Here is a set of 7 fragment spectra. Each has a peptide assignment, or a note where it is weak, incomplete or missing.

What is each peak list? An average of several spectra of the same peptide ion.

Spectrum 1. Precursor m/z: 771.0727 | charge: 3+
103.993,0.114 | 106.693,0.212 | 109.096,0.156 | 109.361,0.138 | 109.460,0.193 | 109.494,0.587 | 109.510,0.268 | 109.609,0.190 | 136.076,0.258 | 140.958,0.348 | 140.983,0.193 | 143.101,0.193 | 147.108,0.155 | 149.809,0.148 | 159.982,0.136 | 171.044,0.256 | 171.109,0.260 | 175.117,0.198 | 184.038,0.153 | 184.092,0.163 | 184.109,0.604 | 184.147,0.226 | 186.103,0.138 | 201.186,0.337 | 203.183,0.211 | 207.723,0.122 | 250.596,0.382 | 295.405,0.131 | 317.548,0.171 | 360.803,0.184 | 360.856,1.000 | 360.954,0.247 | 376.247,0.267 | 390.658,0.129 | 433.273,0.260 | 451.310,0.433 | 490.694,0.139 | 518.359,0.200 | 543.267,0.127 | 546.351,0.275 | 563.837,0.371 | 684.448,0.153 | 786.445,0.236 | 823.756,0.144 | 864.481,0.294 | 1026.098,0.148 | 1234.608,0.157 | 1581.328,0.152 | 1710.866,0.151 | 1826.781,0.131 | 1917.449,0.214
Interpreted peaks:
451.310,y1
376.247,b1
433.273,b2
546.351,b3
864.481,b6
518.359,a3
136.076,immonium Y
Proposed peptide: [+304.2054]-AGIFGNMQNMYETVK[+304.2054]
Confidence in the match: highly likely, 90%

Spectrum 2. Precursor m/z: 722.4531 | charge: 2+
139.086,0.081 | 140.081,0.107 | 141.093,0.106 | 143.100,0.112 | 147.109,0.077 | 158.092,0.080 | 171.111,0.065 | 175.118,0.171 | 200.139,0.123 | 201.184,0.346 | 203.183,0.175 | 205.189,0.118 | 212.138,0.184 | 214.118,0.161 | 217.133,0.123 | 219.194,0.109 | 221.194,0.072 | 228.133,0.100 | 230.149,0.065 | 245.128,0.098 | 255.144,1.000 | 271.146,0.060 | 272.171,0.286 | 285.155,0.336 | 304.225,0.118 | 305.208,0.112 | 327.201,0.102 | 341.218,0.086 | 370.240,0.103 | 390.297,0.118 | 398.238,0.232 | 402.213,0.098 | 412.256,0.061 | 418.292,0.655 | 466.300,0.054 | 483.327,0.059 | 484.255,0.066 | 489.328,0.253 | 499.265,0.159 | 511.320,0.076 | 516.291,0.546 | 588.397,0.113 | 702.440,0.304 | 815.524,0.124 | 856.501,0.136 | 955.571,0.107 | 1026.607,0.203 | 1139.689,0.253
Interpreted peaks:
175.118,y1
272.171,y2
516.291,y4
856.501,y7
955.571,y8
1026.607,y9
418.292,b1
489.328,b2
588.397,b3
702.440,b4
815.524,b5
158.092,y1-NH3
255.144,y2-NH3
402.213,y3-NH3
499.265,y4-NH3
390.297,a1
171.111,int. AV
200.139,int. NL-CO
214.118,int. VN
217.133,int. PF-CO
228.133,int. NL
245.128,int. PF
285.155,int. AVN
327.201,int. VNL
341.218,int. NLI
398.238,int. AVNL
305.208,tag ion
Proposed peptide: [+304.2054]-LAVNLIPFPR
Confidence in the match: almost certain, 99%

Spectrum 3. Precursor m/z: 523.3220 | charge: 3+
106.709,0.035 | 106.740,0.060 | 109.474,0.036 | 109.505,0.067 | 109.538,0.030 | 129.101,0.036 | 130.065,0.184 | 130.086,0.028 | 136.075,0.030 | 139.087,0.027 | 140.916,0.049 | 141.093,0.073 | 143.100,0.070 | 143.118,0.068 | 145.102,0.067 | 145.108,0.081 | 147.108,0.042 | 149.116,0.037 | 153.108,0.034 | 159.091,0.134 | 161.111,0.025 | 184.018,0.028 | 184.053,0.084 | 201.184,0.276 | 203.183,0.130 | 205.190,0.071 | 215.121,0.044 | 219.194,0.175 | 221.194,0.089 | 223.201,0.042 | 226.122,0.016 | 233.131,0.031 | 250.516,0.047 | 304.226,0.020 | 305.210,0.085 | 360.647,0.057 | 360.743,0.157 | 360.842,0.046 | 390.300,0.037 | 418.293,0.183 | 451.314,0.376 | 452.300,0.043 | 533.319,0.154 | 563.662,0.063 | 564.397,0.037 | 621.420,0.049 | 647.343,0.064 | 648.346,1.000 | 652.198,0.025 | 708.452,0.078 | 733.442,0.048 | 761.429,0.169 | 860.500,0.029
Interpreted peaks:
451.314,y1
564.397,y2
621.420,y3
708.452,y4
418.293,b1
533.319,b2
648.346,b3
761.429,b4
860.500,b5
390.300,a1
733.442,a4
305.210,tag ion
Proposed peptide: [+304.2054]-IDDIVSGIK[+304.2054]
Confidence in the match: almost certain, 99%

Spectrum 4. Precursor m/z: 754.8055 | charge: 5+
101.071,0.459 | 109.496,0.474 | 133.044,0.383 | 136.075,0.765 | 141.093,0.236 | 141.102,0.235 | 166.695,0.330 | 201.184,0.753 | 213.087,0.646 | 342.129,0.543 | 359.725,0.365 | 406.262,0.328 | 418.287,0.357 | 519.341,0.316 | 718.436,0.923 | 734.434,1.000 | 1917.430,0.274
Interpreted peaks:
734.434,y4
406.262,b1
519.341,b2
718.436,b4
342.129,int. PDE
101.071,immonium Q
133.044,immonium C(cam)
136.075,immonium Y
Proposed peptide: [+304.2054]-TLQALQYVQENPDEVC[+57.0215]PAGWK[+304.2054]PGEK[+304.2054]
Confidence in the match: about even, 60%
Lower-ranked matches: other - about even, 40%

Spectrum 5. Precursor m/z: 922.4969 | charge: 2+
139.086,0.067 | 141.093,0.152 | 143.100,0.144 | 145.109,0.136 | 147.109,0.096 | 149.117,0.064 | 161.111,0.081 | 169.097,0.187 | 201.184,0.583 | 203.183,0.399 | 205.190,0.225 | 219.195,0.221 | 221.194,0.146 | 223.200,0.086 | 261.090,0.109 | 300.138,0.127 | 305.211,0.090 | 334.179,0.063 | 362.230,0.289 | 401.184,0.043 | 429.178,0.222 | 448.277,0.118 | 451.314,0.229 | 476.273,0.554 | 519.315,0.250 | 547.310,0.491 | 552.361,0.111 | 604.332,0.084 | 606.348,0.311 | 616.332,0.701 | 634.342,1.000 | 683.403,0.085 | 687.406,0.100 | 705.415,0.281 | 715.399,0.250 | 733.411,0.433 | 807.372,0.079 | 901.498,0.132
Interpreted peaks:
451.314,y1
552.361,y2
683.403,y3
362.230,b1
476.273,b2
547.310,b3
634.342,b4
733.411,b5
901.498,b7
616.332,b4-H2O
715.399,b5-H2O
448.277,a2
519.315,a3
606.348,a4
705.415,a5
169.097,int. PA
261.090,int. ME
300.138,int. PAM
429.178,int. PAME
305.211,tag ion
Proposed peptide: [+304.2054]-GNASVPAMEMTK[+304.2054]
Confidence in the match: almost certain, 99%

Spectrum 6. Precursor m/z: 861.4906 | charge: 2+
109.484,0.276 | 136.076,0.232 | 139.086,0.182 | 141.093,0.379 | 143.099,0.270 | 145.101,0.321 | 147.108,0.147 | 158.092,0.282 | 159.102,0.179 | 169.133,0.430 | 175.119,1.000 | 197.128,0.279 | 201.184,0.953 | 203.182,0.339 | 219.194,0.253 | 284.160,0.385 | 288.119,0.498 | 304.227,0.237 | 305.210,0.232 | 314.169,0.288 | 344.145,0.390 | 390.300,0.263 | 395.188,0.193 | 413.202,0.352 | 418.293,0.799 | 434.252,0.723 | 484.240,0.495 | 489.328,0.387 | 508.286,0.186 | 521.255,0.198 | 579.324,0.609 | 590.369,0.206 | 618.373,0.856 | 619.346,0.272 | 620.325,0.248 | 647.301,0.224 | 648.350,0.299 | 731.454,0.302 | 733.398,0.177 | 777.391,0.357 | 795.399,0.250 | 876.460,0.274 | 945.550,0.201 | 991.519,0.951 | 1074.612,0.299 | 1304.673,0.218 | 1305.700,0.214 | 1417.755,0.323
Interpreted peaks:
175.119,y1
508.286,y4
579.324,y5
795.399,y7
991.519,y9
1304.673,y12
418.293,b1
489.328,b2
618.373,b3
731.454,b4
158.092,y1-NH3
777.391,y7-H2O
876.460,y8-H2O
390.300,a1
590.369,a3
169.133,int. PV-CO
197.128,int. PV
284.160,int. PVS
288.119,int. SEA
314.169,int. AQ[+0.9840]I
413.202,int. PVSE
484.240,int. PVSEA
647.301,int. PVSEAY
136.076,immonium Y
305.210,tag ion
Proposed peptide: [+304.2054]-IAQ[+0.9840]IPVSEAYLGR
Confidence in the match: almost certain, 99%

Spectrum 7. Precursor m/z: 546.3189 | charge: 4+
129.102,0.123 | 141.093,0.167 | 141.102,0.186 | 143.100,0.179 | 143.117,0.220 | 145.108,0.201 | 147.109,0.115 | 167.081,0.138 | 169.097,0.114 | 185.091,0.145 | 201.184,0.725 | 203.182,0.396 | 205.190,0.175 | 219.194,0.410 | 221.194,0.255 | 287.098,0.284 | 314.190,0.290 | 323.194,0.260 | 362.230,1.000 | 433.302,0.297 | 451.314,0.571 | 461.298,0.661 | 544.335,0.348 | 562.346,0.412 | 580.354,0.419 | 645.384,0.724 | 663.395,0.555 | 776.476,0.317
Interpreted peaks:
451.314,y1
580.354,y2
362.230,b1
461.298,b2
562.346,b3
663.395,b4
776.476,b5
544.335,b3-H2O
645.384,b4-H2O
433.302,a2
287.098,int. GGGD
Proposed peptide: [+304.2054]-GVTTIIGGGDSVAAVEK[+304.2054]
Confidence in the match: highly likely, 90%

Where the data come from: Source species: Arabidopsis thaliana. The fragments were produced by HCD.